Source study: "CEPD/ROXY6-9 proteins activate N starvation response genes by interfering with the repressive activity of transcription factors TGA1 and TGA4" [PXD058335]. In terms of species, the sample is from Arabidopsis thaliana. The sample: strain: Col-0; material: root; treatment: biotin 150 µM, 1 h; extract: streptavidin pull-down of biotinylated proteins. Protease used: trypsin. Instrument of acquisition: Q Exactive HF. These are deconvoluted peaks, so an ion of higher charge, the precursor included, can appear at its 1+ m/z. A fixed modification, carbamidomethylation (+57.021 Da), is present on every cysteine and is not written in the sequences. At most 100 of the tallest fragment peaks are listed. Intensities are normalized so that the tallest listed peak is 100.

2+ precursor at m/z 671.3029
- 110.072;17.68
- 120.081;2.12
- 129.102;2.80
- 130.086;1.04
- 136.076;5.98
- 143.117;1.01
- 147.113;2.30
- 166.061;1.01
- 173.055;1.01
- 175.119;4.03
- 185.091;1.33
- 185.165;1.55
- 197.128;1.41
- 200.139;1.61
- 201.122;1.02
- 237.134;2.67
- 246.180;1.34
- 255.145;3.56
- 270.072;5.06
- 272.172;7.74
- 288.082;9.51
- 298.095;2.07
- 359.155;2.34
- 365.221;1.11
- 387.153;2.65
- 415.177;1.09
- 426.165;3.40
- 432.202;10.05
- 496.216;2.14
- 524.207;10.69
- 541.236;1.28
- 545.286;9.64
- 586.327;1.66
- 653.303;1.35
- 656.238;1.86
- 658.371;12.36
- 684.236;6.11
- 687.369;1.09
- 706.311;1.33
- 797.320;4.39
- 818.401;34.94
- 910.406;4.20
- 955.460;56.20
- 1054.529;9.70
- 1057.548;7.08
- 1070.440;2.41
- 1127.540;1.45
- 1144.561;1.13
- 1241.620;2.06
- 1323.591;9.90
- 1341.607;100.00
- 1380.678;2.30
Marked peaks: 1341.607 (precursor), 955.460 (y7), 818.401 (y6), 110.072 (H immonium), 658.371 (y5), 524.207 (b5), 432.202 (y3), 1054.529 (y8), 545.286 (y4), 288.082 (b3), 272.172 (y2), 684.236 (b6), 270.072 (b3-18), 797.320 (b7), 910.406 (b8), 175.119 (y1), 255.145 (y2-17), 237.134 (internal VH), 387.153 (b4), 1070.440 (b9), 359.155 (a4), 496.216 (a5), 298.095 (internal HC), 415.177 (y3-17), 173.055 (b2)
Peptide candidates:
- (fo)-GSDVHCILCPR (prob. 0.60)
- GS(fo)DVHCILCPR (prob. 0.25)
- something else (prob. 0.15)